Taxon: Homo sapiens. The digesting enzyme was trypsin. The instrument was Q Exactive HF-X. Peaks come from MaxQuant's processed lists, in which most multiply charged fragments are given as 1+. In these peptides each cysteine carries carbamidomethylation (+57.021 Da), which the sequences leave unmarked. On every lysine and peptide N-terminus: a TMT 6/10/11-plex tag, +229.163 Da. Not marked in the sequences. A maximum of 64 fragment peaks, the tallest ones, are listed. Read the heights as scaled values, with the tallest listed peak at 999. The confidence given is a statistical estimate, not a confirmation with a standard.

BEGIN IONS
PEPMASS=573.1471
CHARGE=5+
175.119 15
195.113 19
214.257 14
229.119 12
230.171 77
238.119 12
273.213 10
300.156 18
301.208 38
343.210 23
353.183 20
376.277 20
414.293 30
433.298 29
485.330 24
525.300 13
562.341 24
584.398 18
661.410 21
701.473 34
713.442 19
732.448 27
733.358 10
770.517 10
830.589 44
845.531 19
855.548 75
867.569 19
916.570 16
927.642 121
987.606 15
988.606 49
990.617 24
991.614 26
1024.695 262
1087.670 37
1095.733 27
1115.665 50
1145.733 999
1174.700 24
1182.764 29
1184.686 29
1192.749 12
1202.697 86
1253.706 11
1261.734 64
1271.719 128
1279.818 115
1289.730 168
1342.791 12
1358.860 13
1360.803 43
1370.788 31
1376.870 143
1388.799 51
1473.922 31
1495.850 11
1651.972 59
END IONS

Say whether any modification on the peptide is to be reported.
No reportable modification.

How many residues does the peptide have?
A total of 19 residues.

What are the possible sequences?
1. NKPGPYSSVPPPSAPPPKK	firm, 99%

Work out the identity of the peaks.
- 195.113: int PP
- 230.171: intact tag
- 353.183: int PPSA
- 376.277: y1
- 701.473: b2
- 830.589: y3
- 855.548: b4
- 927.642: y4
- 1024.695: y5
- 1087.670: a6
- 1095.733: y6
- 1115.665: b6
- 1174.700: a7
- 1182.764: y7
- 1184.686: b7-18
- 1202.697: b7
- 1261.734: a8
- 1271.719: b8-18
- 1279.818: y8
- 1289.730: b8
- 1358.860: y9-18
- 1360.803: a9
- 1370.788: b9-18
- 1376.870: y9
- 1388.799: b9
- 1473.922: y10

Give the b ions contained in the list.
b2, b4, b6, b7, b8 and b9.

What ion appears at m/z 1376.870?
m/z 1376.870 is labelled y9, which refers to the last 9 residues (PPSAPPPKK), charge 1+.